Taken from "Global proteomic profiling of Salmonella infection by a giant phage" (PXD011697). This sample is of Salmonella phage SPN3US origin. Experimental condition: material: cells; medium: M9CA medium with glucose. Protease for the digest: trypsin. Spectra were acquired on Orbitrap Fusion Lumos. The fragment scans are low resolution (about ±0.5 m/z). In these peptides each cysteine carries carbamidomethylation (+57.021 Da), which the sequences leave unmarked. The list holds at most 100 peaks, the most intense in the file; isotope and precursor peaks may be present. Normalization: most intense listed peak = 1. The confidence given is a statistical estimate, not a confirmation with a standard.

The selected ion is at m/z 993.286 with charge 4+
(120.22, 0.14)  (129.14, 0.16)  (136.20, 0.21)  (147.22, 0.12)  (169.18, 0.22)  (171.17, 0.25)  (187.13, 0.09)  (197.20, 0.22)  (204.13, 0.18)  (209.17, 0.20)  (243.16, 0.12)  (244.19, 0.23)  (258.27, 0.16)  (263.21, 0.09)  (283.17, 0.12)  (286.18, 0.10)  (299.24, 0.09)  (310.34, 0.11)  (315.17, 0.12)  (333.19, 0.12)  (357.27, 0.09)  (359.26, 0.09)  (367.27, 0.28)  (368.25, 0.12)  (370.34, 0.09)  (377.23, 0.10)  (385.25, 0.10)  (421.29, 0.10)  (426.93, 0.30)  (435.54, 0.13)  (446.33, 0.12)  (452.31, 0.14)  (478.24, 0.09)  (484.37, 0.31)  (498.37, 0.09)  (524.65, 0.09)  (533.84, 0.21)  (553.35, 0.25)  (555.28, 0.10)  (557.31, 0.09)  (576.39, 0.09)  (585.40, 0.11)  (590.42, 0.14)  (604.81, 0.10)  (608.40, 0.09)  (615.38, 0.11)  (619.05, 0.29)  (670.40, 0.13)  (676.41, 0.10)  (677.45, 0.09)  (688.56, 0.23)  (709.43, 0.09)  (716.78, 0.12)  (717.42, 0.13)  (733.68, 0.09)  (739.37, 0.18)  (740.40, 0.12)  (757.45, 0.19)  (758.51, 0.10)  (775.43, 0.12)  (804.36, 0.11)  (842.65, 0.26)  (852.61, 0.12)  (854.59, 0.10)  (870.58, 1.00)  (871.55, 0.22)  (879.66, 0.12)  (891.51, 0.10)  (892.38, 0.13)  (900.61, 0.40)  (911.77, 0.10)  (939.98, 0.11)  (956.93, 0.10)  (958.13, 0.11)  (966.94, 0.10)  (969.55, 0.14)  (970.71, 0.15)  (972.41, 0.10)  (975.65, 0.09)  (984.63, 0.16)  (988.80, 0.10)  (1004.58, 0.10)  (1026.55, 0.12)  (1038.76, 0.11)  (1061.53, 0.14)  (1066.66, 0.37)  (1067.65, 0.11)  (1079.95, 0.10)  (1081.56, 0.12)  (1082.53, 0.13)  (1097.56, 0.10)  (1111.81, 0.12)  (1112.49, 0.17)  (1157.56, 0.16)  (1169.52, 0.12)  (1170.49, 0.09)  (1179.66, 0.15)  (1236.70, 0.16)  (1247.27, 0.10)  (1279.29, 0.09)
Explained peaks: [(147.22, "y1 +K"), (244.19, "y2 +P"), (608.40, "y6"), (709.43, "y7 +T"), (879.66, "y9 +GI"), (1026.55, "y10 +F"), (1097.56, "y11 +A"), (1061.53, "y20++"), (1247.27, "y24++"), (557.31, "b5"), (670.40, "b6 +L"), (757.45, "b7 +S"), (870.58, "b8 +I"), (484.37, "b9++ +P"), (1066.66, "b10 +V"), (533.84, "b10++"), (1236.70, "b12 +IG"), (619.05, "b12++"), (426.93, "b8-H2O++"), (129.14, "a1 or y1-H2O"), (357.27, "y3 or b3"), (590.42, "b11++ or y6-H2O"), (758.51, "b7 M+1"), (871.55, "b8 M+1"), (1067.65, "b10 M+1")]
Best match: RVTEALSIPVIGIGAGNVTDGQILVM[Oxidation]HDAFGITGGHIPK (very high)
Chemical formula: C176H289N49O53S
Calculated mass: 3969.1146 Da
Share of listed intensity explained: 33%
Bond coverage: 16 of 38
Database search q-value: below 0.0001
Observed mass: 3969.115 Da